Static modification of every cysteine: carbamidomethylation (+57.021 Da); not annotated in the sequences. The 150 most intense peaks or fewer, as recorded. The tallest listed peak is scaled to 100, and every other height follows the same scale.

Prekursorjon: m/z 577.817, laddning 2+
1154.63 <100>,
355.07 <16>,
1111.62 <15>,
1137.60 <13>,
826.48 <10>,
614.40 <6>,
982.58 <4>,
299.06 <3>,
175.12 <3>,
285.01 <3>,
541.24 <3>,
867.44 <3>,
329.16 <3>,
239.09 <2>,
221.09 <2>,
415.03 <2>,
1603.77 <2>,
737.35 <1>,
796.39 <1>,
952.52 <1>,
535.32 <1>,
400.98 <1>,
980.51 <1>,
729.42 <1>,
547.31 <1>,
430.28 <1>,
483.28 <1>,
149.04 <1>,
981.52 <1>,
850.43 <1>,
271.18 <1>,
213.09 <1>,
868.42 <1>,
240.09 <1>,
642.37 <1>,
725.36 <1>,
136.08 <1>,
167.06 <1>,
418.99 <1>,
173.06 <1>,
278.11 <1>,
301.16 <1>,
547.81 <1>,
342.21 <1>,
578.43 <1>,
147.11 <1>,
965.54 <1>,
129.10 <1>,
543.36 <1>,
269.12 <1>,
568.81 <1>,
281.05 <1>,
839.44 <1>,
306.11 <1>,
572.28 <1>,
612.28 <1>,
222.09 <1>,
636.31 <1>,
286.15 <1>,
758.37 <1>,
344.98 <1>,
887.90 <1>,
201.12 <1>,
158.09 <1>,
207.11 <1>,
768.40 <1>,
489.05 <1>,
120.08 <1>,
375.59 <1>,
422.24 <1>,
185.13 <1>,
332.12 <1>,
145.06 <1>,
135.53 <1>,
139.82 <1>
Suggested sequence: [+43.0058]-ERPDAIAALR, probability 65%; alternatively anything else, probability 35%
Assigned peaks: a1 145.06, y1-17 158.09, b1 173.06, y1 175.12, y2-17 271.18, a2 301.16, b2 329.16, y3-17 342.21, y4 430.28, y9-17^2+ 483.28, b4 541.24, y5 543.36, p-18^2+ 568.81, b5 612.28, y6 614.40, b6 725.36, y7 729.42, a7 768.40, b7 796.39, y8 826.48, a8 839.44, b8 867.44, a9 952.52, y9-17 965.54, b9 980.51, y9 982.58, p 1154.63

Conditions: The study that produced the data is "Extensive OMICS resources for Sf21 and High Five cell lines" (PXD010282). Organisms in this study: Spodoptera frugiperda and Trichoplusia ni. Sample conditions: strain: High Five; material: cells; extract: tryptic peptides, high pH reversed-phase prefractionated; method: MaxQuant Andromeda peak list, HCD FTMS. The protein sample was treated with trypsin for digestion. The peak lists were processed by MaxQuant, which moves fragments of known charge to their 1+ m/z.